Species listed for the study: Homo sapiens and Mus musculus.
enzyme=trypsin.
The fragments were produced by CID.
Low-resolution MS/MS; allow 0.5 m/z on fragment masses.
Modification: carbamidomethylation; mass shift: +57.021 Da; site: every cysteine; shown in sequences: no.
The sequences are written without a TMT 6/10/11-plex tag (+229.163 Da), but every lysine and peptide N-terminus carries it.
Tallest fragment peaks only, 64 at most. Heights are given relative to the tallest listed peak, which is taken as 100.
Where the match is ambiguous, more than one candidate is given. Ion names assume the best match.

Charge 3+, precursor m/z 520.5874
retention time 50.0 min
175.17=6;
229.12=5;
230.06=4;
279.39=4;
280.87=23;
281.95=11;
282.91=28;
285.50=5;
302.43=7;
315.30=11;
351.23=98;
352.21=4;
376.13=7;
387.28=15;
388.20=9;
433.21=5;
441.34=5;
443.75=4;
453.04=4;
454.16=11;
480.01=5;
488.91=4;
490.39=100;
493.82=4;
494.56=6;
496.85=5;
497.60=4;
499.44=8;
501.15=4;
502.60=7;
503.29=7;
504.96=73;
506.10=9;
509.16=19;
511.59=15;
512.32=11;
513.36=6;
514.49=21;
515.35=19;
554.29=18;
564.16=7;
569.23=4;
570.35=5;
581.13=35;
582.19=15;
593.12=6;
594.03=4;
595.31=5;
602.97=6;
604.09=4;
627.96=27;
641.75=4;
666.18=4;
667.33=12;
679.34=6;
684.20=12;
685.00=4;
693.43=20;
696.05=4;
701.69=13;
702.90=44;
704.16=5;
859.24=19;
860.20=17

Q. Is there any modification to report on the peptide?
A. No modification to report.

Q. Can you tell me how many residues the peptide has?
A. Peptide length = 10 residues.

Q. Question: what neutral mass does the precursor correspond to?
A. 1558.740 Da, obtained as 3 × (m/z − 1.00728).

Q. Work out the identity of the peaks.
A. 175.17 y1, 453.04 y3, 581.13 y4, 859.24 y6, 351.23 b4++, 490.39 b6++, 554.29 b7++, 627.96 b8++, 693.43 b9++, 564.16 y4-NH3, 569.23 b3-NH3, 684.20 b4-NH3 or b9-H2O++, 514.49 precursor-H2O+++, 582.19 y4 isotope

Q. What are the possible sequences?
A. AREDYDQFMR (0.99)

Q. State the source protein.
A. Prickle-like protein 2 (PRICKLE2, Q7Z3G6, Homo sapiens), residues 719 to 728 (not unique: other genes encoding it, 1).

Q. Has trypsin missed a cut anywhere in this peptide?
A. It contains 1, located after R2.